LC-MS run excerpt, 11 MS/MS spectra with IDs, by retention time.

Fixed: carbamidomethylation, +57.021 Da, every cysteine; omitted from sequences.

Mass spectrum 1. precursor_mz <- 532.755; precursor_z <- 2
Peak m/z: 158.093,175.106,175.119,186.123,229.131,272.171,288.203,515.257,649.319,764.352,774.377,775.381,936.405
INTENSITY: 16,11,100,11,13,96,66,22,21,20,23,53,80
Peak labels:
  175.119 y1
  272.171 y2
  649.319 y5
  764.352 y6
  936.405 y8
  186.123 b2
  158.093 y1-NH3
Suggested sequence: KGDDFTEPR
Probability: 99%
Other candidates: -
Chemical formula: C45H69N13O17 | Share of listed intensity explained: 65% | Bond coverage: 6 of 8 | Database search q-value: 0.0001 | Measured neutral mass: 1063.495 Da

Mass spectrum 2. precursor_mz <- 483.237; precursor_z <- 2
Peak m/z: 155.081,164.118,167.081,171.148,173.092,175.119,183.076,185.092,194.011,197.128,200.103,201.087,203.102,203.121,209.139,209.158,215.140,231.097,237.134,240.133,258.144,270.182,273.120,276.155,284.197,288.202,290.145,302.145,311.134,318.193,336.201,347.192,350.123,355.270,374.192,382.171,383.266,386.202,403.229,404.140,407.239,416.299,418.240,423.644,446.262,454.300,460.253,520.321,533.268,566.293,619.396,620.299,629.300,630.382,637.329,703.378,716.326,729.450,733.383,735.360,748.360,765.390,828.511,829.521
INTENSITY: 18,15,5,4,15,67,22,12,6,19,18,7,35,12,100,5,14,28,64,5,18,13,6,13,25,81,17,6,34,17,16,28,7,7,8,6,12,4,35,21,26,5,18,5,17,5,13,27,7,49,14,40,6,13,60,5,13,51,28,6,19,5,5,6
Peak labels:
  175.119 y1
  290.145 y2
  403.229 y3
  566.293 y4
  637.329 y5
  765.390 y6
  201.087 b2
  273.120 y2-NH3
  386.202 y3-NH3
  620.299 y5-NH3
  748.360 y6-NH3
  374.192 y6-H2O++
  183.076 b2-H2O
  311.134 b3-H2O
  382.171 b4-H2O
  173.092 a2
Suggested sequence: EAQAYIDR
Probability: 99%
Other candidates: -
Chemical formula: C41H64N12O15 | Share of listed intensity explained: 31% | Bond coverage: 6 of 7 | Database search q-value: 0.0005 | Measured neutral mass: 964.459 Da
Probable second peptide in the scan: HVVAIVAEK [z=2] - b2 237.134, y2 276.155, b3 336.201, y3 347.192, b4 407.239, y4 446.262, b5 520.321, b6 619.396, y6 630.382, y7 729.450

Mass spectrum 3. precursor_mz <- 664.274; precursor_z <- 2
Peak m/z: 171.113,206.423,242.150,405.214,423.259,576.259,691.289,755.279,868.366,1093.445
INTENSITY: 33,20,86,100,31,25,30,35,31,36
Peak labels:
  755.279 y6
  868.366 y7
  171.113 b2
  576.259 y5-CH4SO
  1093.445 y9-CH4SO
Suggested sequence: AVECLDTCM[Oxidation]GR
Probability: 90%
Other candidates: -
Chemical formula: C50H86N16O20S3 | Share of listed intensity explained: 37% | Bond coverage: 3 of 10 | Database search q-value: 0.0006 | Measured neutral mass: 1326.533 Da

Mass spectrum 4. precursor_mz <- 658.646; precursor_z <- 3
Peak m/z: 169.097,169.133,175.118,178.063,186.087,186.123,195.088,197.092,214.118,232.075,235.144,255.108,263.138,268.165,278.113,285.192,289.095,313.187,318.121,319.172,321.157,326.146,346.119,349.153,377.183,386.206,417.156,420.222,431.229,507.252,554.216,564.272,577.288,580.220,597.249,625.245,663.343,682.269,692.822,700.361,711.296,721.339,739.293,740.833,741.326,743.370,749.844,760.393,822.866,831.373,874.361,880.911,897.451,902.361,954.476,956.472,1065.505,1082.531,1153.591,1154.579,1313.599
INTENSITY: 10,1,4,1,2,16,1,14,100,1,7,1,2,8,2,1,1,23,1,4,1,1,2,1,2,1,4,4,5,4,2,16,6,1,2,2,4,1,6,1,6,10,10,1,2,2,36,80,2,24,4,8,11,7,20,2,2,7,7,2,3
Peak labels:
  175.118 y1
  319.172 y3
  420.222 y4
  507.252 y5
  564.272 y6
  663.343 y7
  760.393 y8
  897.451 y9
  954.476 y10
  1082.531 y11
  577.288 y12++
  1313.599 y13
  692.822 y14++
  721.339 y15++
  749.844 y16++
  831.373 y17++
  880.911 y18++
  214.118 b2
  313.187 b3
  743.370 y8-NH3
  1065.505 y11-NH3
  740.833 y16-H2O++
  741.326 y16-NH3++
  822.866 y17-NH3++
  197.092 b2-NH3
  186.123 a2
  285.192 a3
  186.087 internal QG
  195.088 internal GH
  232.075 internal AC
  235.144 internal VY-CO
  263.138 internal VY
  278.113 internal YGG
  289.095 internal GAC
  346.119 internal GGAC
  349.153 internal YGGA
  377.183 internal NVY
  417.156 internal CAQG
Suggested sequence: VNVYGGACAQGHPVGSTGSR
Probability: 99%
Other candidates: -
Chemical formula: C81H128N28O28S | Share of listed intensity explained: 85% | Bond coverage: 17 of 19 | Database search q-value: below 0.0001 | Measured neutral mass: 1972.916 Da

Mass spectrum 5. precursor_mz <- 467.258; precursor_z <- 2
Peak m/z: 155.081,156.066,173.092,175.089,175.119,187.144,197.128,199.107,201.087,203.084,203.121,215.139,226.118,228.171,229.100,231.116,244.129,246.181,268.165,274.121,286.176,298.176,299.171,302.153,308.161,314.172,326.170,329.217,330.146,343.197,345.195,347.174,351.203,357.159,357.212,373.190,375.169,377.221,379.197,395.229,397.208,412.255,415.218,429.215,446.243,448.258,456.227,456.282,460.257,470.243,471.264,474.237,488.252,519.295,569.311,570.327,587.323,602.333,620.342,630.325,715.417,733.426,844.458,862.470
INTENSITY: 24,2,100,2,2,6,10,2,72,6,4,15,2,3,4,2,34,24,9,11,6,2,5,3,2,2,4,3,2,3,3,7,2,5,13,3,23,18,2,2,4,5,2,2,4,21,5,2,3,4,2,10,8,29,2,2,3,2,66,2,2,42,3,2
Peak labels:
  246.181 y2
  377.221 y3
  448.258 y4
  519.295 y5
  620.342 y6
  733.426 y7
  862.470 y8
  201.087 b2
  314.172 b3
  415.218 b4
  228.171 y2-H2O
  602.333 y6-H2O
  715.417 y7-H2O
  844.458 y8-H2O
  397.208 b4-H2O
  173.092 a2
  286.176 a3
  175.089 internal AM-CO
  187.144 internal IT-CO
  197.128 internal IT-H2O
  203.084 internal AM
  203.121 internal MV-CO
  215.139 internal IT
  226.118 internal TAA-H2O
  231.116 internal MV
  244.129 internal TAA
  274.121 internal AAM
  302.153 internal AMV
  357.212 internal ITAA
  373.190 internal AAMV
  375.169 internal TAAM
Suggested sequence: AEITAAMVK
Probability: 99%
Other candidates: -
Chemical formula: C40H72N10O13S | Share of listed intensity explained: 80% | Bond coverage: 7 of 8 | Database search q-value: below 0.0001 | Measured neutral mass: 932.501 Da

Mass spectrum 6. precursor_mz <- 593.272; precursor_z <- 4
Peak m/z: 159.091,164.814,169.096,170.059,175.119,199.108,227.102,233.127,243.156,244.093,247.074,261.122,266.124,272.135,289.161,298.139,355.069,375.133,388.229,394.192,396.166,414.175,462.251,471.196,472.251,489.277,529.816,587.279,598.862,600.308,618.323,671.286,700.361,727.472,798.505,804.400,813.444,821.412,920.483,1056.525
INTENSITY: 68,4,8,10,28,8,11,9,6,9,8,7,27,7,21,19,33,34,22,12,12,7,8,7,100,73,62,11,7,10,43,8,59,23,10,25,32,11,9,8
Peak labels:
  175.119 y1
  289.161 y2
  388.229 y3
  489.277 y4
  618.323 y5
  804.400 y6
  414.175 b3
  471.196 b4
  272.135 y2-NH3
  472.251 y4-NH3
  600.308 y5-H2O
  394.192 y6-NH3++
  396.166 b3-H2O
  169.096 internal PA
  199.108 internal EP-CO
  227.102 internal EP
  298.139 internal PAE
  159.091 immonium W
Suggested sequence: EFHGEEADKPAEPEWETVNR
Probability: 90%
Other candidates: -
Chemical formula: C103H148N28O37 | Share of listed intensity explained: 55% | Bond coverage: 8 of 19 | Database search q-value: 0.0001 | Measured neutral mass: 2369.059 Da

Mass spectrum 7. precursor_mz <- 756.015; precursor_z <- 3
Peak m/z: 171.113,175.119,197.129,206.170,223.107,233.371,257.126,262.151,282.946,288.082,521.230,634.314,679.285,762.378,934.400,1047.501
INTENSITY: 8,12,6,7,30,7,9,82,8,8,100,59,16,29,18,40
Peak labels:
  175.119 y1
  262.151 y2
  521.230 y5
  634.314 y6
  762.378 y7
  679.285 b5
  934.400 b8
  1047.501 b9
  223.107 a2
  171.113 internal IG
  257.126 internal GAQ
  288.082 internal DDG
Suggested sequence: SYYQHPSAIVDDGAQIGSDSR
Probability: 90%
Other candidates: -
Chemical formula: C96H144N28O36 | Share of listed intensity explained: 94% | Bond coverage: 8 of 20 | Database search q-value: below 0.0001 | Measured neutral mass: 2265.023 Da

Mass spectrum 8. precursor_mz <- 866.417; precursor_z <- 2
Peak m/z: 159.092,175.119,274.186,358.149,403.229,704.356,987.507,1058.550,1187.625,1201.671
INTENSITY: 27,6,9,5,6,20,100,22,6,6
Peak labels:
  175.119 y1
  274.186 y2
  403.229 y3
  704.356 y6
  987.507 y9
  1058.550 y10
  358.149 internal WGN
  159.092 immonium W
Suggested sequence: TSWGNQAPSVSVDEVR
Probability: 90%
Other candidates: -
Chemical formula: C73H114N22O27 | Share of listed intensity explained: 94% | Bond coverage: 6 of 15 | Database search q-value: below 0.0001 | Measured neutral mass: 1730.819 Da

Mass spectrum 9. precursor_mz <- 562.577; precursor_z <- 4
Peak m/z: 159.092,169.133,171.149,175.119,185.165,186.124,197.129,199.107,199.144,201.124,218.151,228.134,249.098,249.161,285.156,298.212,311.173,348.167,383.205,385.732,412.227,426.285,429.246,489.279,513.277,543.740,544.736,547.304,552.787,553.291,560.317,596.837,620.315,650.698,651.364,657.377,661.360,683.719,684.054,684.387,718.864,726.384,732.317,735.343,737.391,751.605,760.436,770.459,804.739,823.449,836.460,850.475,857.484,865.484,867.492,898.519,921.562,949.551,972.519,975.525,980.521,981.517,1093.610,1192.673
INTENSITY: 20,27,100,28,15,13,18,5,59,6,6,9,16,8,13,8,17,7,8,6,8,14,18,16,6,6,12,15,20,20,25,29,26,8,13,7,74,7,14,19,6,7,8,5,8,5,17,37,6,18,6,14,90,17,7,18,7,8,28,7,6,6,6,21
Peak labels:
  175.119 y1
  489.279 y4
  560.317 y5
  661.360 y6
  760.436 y7
  857.484 y8
  429.246 y8++
  972.519 y9
  650.698 y18+++
  683.719 y19+++
  199.144 b2
  298.212 b3
  171.149 a2
  169.133 internal PV-CO
  197.129 internal PV
  201.124 internal SL
  228.134 internal VQ
  426.285 internal VLGR
  684.054 y19+++ iso1
  684.387 y19+++ iso2
Suggested sequence: VVVLGRPPESLKDPVTASVQR
Probability: 90%
Other candidates: -
Chemical formula: C99H171N29O30 | Share of listed intensity explained: 53% | Bond coverage: 9 of 20 | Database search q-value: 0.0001 | Measured neutral mass: 2246.279 Da

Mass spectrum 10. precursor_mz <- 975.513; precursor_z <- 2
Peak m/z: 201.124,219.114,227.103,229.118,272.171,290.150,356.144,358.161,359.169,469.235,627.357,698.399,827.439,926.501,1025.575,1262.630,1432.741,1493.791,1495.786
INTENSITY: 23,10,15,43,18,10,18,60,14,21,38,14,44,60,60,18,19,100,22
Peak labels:
  627.357 y6
  698.399 y7
  827.439 y8
  926.501 y9
  1025.575 y10
  1493.791 y14
  229.118 b2
  358.161 b3
  201.124 a2
  227.103 internal PE
  356.144 internal PEE
Suggested sequence: VEEVPEELVVEAPANIGR
Probability: 90%
Other candidates: -
Chemical formula: C85H140N22O30 | Share of listed intensity explained: 78% | Bond coverage: 8 of 17 | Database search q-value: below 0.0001 | Measured neutral mass: 1949.011 Da

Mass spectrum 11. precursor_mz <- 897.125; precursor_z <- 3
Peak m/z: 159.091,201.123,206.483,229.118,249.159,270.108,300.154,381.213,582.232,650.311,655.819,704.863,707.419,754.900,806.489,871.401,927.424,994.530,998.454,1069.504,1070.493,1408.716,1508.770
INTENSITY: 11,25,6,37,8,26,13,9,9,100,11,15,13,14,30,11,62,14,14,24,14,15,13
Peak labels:
  381.213 y3
  650.311 y6
  927.424 y9
  998.454 y10
  994.530 y20++
  229.118 b2
  300.154 b3
  1408.716 b13
  704.863 b13++
  201.123 a2
  270.108 internal PGD
  159.091 immonium W
Suggested sequence: VEATWDPRPTVGVVLAAGGYPGDYAK
Probability: 90%
Other candidates: -
Chemical formula: C123H185N31O37 | Share of listed intensity explained: 69% | Bond coverage: 8 of 25 | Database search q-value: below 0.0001 | Measured neutral mass: 2688.353 Da

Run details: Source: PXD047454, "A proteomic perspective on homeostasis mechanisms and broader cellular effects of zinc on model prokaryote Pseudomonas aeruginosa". The sample was taken from Pseudomonas aeruginosa PAO1. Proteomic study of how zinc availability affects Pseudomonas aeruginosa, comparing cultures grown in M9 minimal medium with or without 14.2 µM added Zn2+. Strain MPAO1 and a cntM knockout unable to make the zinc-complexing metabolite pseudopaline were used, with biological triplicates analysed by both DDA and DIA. Sample details: material: cells; medium: M9 minimal medium; time: 16 h (mid-log phase). Protein cleavage by trypsin. Instrument: Q Exactive.